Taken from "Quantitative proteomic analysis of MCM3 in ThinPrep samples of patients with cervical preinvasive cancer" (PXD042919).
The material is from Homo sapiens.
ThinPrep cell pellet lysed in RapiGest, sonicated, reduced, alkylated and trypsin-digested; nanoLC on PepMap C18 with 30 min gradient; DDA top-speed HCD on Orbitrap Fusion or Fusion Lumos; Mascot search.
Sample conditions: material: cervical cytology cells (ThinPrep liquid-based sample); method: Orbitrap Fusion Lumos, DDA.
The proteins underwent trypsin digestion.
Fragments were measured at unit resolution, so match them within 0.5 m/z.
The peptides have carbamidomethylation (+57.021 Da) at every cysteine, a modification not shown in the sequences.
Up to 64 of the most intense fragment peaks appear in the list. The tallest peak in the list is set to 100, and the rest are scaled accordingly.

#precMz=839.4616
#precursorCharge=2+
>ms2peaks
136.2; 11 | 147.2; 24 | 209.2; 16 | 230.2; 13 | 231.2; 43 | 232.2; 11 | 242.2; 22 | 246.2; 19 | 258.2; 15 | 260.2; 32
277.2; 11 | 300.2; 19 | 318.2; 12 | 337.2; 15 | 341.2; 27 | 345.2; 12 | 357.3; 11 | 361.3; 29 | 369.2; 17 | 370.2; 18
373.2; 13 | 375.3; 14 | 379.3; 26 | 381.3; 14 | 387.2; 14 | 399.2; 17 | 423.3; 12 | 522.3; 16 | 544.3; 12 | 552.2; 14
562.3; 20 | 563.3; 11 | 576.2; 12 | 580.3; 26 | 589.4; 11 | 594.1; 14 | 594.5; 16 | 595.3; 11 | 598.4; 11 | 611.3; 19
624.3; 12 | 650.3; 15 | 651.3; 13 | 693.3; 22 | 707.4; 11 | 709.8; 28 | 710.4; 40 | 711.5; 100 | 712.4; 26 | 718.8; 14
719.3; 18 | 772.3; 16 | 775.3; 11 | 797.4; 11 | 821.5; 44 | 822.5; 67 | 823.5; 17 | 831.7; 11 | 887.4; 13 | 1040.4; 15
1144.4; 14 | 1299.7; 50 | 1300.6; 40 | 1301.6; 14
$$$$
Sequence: LKHPQAEEIEKDIK (90%)
Chemical formula: C74H124N20O24; Theoretical neutral mass: 1676.9097 Da; Precursor error: -0.6 ppm; Backbone bonds with an ion: 5 of 13; Protein's organism: Homo sapiens
Matched peaks: 147.2 (y_1); 242.2 (b_2); 260.2 (y_2); 361.3 (b_3-H2O); 375.3 (y_3); 379.3 (b_3); 650.3 (y_11²⁺); 1299.7 (y_11); 1300.6 (y_11 iso1)